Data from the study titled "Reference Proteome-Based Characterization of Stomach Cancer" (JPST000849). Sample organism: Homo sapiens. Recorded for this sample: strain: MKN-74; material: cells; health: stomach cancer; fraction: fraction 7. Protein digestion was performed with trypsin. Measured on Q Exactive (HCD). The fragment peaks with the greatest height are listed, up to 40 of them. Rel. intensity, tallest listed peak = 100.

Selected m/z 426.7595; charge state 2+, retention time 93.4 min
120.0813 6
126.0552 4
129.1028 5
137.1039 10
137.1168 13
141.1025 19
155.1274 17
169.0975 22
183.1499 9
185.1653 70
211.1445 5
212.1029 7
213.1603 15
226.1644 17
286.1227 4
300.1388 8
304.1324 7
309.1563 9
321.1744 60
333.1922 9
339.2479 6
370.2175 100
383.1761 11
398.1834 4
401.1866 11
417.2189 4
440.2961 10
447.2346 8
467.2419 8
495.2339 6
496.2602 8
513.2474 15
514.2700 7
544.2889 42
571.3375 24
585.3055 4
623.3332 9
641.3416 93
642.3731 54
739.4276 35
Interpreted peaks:
* 137.12 = y1-H2O
* 155.13 = y1
* 183.15 = a2
* 211.14 = b2
* 226.16 = y2
* 286.12 = int. AMT-H2O
* 300.14 = int. PAM
* 304.13 = int. AMT
* 339.25 = y3
* 370.22 = y7++
* 401.19 = int. PAMT
* 417.22 = int. AMTI
* 440.30 = y4
* 496.26 = b5-H2O
* 514.27 = b5
* 571.34 = y5
* 585.31 = int. PAMTIA
* 642.37 = y6
* 739.43 = y7
Best hit: IPAMTIAK(+8)
How sure: 99%
Mods: a heavy SILAC label on K8 | Chemical formula: C32[13C]6H69N7[15N]2O10S | Monoisotopic mass: 851.5030 Da | Precursor mass error: +1.7 ppm | Bond coverage: 7 of 7 | Order not shown by the fragments: none